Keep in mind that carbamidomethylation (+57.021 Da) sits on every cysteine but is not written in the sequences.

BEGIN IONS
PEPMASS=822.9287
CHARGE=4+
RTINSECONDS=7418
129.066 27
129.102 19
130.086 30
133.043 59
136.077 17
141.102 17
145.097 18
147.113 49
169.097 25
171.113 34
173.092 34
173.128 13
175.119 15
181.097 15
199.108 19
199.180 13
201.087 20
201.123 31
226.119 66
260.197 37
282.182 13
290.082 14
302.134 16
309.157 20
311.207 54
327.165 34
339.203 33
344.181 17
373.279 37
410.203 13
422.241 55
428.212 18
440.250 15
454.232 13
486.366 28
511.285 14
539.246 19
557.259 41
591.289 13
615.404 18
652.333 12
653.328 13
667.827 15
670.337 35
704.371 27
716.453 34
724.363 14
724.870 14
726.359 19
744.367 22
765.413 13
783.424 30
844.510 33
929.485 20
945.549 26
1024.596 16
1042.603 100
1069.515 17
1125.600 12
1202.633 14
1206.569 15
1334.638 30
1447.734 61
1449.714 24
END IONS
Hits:
1) LSVGYSHPVEHQLPAGITAECPTQTEILLK - 0.99
Modified residues: only the fixed ones | Elemental formula: C146H234N38O46S | Precursor error: -0.1 ppm | Explained intensity: 80% | Bonds covered: 16 of 29 | Precursor neutral mass: 3287.686 Da | Specificity: one end was not made by the enzyme | Order not fixed by the main ion series: L1-S2, V3-H7, P8-E10, P14-E20
Interpreted peaks: y1 (147.113); y2 (260.197); y3 (373.279); y4 (486.366); y5 (615.404); y6 (716.453); y7 (844.510); y8 (945.549); y9 (1042.603); y10 (1202.633); b2 (201.123); b7 (744.367); b10 (1069.515); b11 (1206.569); b12 (1334.638); b12(2+) (667.827); b13 (1447.734); b13(2+) (724.363); y1-18 (129.102); y1-17 (130.086); y9-18 (1024.596); b3-18 (282.182); b4-18 (339.203); b7-18 (726.359); b27-18(2+) (1449.714); a2 (173.128); internal AG (129.066); internal PA-28 (141.102); internal TA-28 (145.097); internal PA (169.097); internal GI (171.113); internal TA (173.092); internal PT-18 (181.097); internal PT (199.108); internal AE (201.087); internal PAG (226.119); internal EC (290.082); internal TAE (302.134); internal PTQ-18 (309.157); internal PTQ (327.165); internal TEI (344.181); internal PTQT (428.212); internal PAGIT (440.250); internal PAGITA (511.285); internal PVEHQ (591.289); internal PTQTEI (670.337); internal PVEHQL (704.371); imm. C(cam) (133.043); imm. Y (136.077); b13(2+) iso1 (724.870)

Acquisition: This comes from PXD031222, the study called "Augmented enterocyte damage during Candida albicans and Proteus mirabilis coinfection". Species in the dataset: Candida albicans and Proteus mirabilis HI4320. Sample conditions: strain: HI4320; medium: KBM cell culture medium; treatment: none (unconditioned medium); time: 5 h. Proteolysis was carried out with trypsin. Measured on Q Exactive HF.